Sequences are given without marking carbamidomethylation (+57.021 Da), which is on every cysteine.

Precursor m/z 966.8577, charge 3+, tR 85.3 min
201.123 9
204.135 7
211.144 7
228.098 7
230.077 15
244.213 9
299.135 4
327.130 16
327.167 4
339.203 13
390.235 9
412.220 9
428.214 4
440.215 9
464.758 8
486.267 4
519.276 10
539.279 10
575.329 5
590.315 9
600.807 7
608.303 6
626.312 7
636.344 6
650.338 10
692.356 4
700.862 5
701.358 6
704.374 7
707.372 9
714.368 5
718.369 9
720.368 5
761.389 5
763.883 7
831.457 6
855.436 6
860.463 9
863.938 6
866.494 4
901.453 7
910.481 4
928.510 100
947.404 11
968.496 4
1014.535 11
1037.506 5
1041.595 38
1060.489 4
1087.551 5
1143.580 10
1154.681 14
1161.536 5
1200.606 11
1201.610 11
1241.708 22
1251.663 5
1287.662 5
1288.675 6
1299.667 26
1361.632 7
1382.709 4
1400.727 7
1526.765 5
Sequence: DNPLPQHVIEGVTGSLSIIPIQAESVGK (0.99)
Modifications: none | Theoretical neutral mass: 2897.5498 Da | Precursor error: +0.5 ppm | Bond coverage: 19 of 27 | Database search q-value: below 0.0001 | Protein's organism: Entamoeba histolytica
Peak identities: {"204.135": "y2", "390.235": "y4", "519.276": "y5", "590.315": "y6", "718.369": "y7", "831.457": "y8", "928.510": "y9", "464.758": "y9(2+)", "1041.595": "y10", "1154.681": "y11", "1241.708": "y12", "230.077": "b2", "327.130": "b3", "440.215": "b4", "901.453": "b8", "1014.535": "b9", "1143.580": "b10", "1200.606": "b11", "600.807": "b11(2+)", "1299.667": "b12", "650.338": "b12(2+)", "1400.727": "b13", "700.862": "b13(2+)", "1382.709": "b13-H2O", "720.368": "b14-H2O(2+)", "1526.765": "b15-H2O", "763.883": "b15-H2O(2+)", "863.938": "b17-H2O(2+)", "299.135": "a3", "412.220": "a4", "201.123": "internal VT", "211.144": "internal PL", "339.203": "internal LPQ", "539.279": "internal PIQAE", "575.329": "internal PQHVI", "626.312": "internal PIQAES", "704.374": "internal PQHVIE", "701.358": "b13(2+) iso1", "1201.610": "b11 iso1"}

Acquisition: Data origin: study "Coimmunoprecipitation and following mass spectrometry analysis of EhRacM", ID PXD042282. organism=Entamoeba histolytica HM-1:IMSS. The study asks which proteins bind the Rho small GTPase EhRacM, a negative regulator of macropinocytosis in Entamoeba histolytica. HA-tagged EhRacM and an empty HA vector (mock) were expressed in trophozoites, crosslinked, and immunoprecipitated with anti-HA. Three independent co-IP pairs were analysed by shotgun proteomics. Conditions of this sample: strain: HM-1:IMSS; material: trophozoites; genotype: HA-EhRacM overexpression; treatment: DSP crosslinking; medium: BIS medium; extract: anti-HA co-immunoprecipitation eluate. Proteins were subjected to digestion with trypsin. Note that the instrument was Orbitrap Fusion Lumos.